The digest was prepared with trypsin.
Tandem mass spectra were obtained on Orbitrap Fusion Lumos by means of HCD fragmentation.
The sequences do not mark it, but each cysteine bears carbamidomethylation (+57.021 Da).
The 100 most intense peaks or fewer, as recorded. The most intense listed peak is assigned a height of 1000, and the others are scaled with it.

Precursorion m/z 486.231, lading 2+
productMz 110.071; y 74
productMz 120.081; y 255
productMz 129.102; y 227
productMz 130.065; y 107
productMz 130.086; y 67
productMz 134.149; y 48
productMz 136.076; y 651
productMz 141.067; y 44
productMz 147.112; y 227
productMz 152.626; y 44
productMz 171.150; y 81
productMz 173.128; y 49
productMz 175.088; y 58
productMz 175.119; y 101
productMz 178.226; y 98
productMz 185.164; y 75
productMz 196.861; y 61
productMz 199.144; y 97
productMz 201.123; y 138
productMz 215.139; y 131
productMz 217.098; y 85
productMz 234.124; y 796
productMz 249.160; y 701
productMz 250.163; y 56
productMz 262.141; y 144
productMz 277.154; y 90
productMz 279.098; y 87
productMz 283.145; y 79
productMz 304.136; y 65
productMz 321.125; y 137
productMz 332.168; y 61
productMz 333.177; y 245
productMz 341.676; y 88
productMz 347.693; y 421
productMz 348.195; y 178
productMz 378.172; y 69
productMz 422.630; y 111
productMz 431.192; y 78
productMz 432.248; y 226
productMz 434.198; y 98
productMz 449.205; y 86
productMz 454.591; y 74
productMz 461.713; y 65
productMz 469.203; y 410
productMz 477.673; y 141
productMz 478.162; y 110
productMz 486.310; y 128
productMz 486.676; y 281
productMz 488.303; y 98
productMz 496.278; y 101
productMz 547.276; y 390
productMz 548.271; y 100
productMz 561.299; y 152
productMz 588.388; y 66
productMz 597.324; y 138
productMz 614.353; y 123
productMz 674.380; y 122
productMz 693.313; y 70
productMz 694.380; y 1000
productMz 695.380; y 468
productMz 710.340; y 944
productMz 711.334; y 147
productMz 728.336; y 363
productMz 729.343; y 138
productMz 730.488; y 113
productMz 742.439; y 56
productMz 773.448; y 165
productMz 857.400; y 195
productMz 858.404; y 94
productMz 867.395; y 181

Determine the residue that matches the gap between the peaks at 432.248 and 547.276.
The match is aspartate (D): gap 115.028, residue mass 115.027.

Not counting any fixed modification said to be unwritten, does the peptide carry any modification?
No.

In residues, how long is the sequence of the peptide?
Number of residues: 8.

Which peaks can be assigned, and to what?
120.081 (imm(F)), 129.102 (y1-H2O), 130.086 (y1-NH3), 136.076 (imm(Y)), 147.112 (y1), 234.124 (a2), 262.141 (y2), 333.177 (y3), 432.248 (y4), 449.205 (YDVA internal), 547.276 (y5), 693.313 (y6-NH3), 710.340 (y6), 857.400 (y7), 858.404 (y7 iso1)

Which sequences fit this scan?
NFYDVADK (prob. 99%)

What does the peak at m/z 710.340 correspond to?
At m/z 710.340 the ion is y6, which denotes the last 6 residues (YDVADK), charge 1+.

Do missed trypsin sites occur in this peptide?
No missed cleavages.

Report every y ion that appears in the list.
y1, y2, y3, y4, y5, y6 and y7.